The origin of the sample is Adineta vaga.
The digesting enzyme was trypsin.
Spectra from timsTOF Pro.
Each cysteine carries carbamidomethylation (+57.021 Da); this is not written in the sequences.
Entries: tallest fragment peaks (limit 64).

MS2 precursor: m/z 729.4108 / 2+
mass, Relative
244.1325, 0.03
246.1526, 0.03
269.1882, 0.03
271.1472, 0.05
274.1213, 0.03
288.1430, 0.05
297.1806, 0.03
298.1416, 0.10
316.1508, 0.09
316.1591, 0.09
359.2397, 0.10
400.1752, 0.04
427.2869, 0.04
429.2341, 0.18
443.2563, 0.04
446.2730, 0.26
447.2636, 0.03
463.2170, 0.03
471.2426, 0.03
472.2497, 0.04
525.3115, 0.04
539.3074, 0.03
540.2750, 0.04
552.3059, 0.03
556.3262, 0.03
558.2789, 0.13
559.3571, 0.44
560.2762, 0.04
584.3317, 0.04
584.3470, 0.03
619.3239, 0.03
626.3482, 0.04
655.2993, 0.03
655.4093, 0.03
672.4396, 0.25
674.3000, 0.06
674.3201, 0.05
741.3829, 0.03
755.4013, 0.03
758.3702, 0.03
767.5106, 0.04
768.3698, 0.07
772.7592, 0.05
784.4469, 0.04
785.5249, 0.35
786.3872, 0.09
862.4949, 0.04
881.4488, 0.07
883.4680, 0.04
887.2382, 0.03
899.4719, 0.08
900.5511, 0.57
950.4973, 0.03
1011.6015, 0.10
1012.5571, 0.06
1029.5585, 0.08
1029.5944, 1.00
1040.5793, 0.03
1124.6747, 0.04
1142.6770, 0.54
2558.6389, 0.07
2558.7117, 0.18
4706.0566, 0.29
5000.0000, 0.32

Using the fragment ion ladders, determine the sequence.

The precursor ion (m/z 729.4108, charge 2+) has a neutral mass of 1456.807 Da.

The y-ion series, read from the C-terminus, with a start of 19.018 (water plus a proton):
y2 246.1526: +227.1348 = maybe A + R, or L/I + N, or Q + V; order not shown
y3 359.2397: +113.0871 = L/I
y4 446.2730: +87.0333 = S
y5 559.3571: +113.0841 = L/I
y6 672.4396: +113.0825 = L/I
y7 785.5249: +113.0853 = L/I
y8 900.5511: +115.0262 = D
y9 1029.5944: +129.0433 = E
y10 1142.6770: +113.0826 = L/I
From the final y ion to the full peptide (MH+): 315.14 = maybe E + W; order not shown

b ions in order from the N-terminus, measured from a proton (1.007):
b? 316.1508: +315.1435 = a gap, left open
b? 429.2341: +113.0833 = L/I
b? 558.2789: +129.0448 = E
b? 786.3872: +228.1083 = maybe D + L/I, or E + V, or M + P; order not shown
b? 899.4719: +113.0847 = L/I
b? 1012.5571: +113.0852 = L/I

Together the steps give [315.1435]LEDLLLSL[227.1348], with each open stretch written as its mass. L is written for L/I.

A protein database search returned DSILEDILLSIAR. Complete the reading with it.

The gap of 315.1435 is DSI, calculated 315.143.
The gap of 227.1348 is AR, calculated 227.138.
Peptide mass: 1456.814 Da (calculated).

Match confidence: 0.99
Peak labels: 246.15 = y2 | 298.14 = b3-H2O | 316.15 = b3 | 359.24 = y3 | 429.23 = b4 | 446.27 = y4 | 471.24 = internal ILED | 558.28 = b5 | 559.36 = y5 | 655.30 = b6-H2O | 655.41 = y6-NH3 | 672.44 = y6 | 767.51 = y7-H2O | 768.37 = b7-H2O | 785.52 = y7 | 786.39 = b7 | 899.47 = b8 | 900.55 = y8 | 1012.56 = b9 | 1029.59 = y9 | 1124.67 = y10-H2O | 1142.68 = y10